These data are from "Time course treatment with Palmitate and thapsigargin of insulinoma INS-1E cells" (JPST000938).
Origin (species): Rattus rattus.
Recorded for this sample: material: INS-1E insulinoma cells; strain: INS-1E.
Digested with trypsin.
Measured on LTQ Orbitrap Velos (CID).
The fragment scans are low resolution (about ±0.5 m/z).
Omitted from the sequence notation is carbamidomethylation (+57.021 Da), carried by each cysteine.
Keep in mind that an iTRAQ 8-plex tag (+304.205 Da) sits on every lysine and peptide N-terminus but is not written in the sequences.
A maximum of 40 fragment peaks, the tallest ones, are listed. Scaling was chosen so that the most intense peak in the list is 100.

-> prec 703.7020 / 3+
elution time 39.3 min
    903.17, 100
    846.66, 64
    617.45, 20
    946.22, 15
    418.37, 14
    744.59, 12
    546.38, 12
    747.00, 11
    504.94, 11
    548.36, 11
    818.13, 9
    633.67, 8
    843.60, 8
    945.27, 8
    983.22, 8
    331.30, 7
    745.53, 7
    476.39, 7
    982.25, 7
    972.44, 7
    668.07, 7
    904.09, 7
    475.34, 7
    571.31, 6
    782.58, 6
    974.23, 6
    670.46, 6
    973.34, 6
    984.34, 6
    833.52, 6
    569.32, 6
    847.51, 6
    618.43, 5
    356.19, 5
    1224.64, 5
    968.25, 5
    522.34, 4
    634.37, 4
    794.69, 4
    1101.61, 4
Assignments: 331.30 (y2) | 504.94 (y9^2) | 569.32 (y10^2) | 633.67 (y11^2) | 747.00 (y13^2) | 782.58 (y14^2) | 818.13 (y15^2) | 846.66 (y16^2) | 418.37 (b1) | 475.34 (b2) | 546.38 (b3) | 617.45 (b4) | 843.60 (b6) | 972.44 (b7) | 1101.61 (b8) | 968.25 (b16^2) | 571.31 (y5-NH3) | 670.46 (y6-NH3) | 833.52 (y7-NH3) | 618.43 (b4 13C)
Sequence: LGAAPEEESAYVAGERR
ID confidence: 0.99
Other contenders: none close
Chemical formula: C83[13C]7H145N26[15N]O31
Theoretical neutral mass: 2108.0805 Da
Precursor mass error: +1.7 ppm
Intensity explained: 49%
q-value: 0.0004
Observed mass: 2108.084 Da